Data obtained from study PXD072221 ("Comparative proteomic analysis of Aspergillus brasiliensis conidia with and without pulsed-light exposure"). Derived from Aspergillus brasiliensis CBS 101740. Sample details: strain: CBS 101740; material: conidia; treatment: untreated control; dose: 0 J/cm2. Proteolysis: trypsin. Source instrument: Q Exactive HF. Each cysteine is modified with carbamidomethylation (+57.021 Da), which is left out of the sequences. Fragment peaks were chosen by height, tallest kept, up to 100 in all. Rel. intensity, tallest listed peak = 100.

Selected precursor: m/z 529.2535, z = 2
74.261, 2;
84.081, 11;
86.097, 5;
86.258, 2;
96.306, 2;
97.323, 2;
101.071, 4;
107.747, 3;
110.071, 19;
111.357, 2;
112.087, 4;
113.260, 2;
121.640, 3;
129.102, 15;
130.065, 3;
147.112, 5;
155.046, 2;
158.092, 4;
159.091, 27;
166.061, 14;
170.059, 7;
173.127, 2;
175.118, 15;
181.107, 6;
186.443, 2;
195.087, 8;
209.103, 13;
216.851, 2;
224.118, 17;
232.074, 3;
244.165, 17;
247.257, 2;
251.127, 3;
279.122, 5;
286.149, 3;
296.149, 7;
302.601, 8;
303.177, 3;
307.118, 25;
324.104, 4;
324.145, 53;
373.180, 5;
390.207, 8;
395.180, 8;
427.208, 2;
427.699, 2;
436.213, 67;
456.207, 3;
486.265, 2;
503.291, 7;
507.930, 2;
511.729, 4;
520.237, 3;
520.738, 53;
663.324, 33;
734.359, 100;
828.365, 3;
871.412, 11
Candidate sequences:
- WHACISQR [99%]
Mods: only the fixed ones
Elemental formula: C45H68N16O12S
Error: +0.1 ppm
Cleavages seen: 7 of 7
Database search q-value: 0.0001
Protein: linoleate 8R-lipoxygenase (ASPBRDRAFT_127895, A0A1L9UH05)
Taxon: Aspergillus brasiliensis
Order taken from the database: none
Labelled peaks: Imm-L/I 86.097, Imm-Q 101.071, Imm-H 110.071, Imm-R-NH3 112.087, y(1)-NH3 158.092, Imm-W 159.091, y(1) 175.118, internal HA-CO 181.107, internal HA 209.103, internal AC 232.074, y(2)-NH3 286.149, a(2) 296.149, y(2) 303.177, b(2) 324.145, y(3)-NH3 373.180, y(3) 390.207, b(3) 395.180, y(7)-H2O^2 427.208, y(7)-NH3^2 427.699, y(7)^2 436.213, y(4)-NH3 486.265, y(4) 503.291, prec-NH3^2 520.738, y(5) 663.324, y(6) 734.359, y(7) 871.412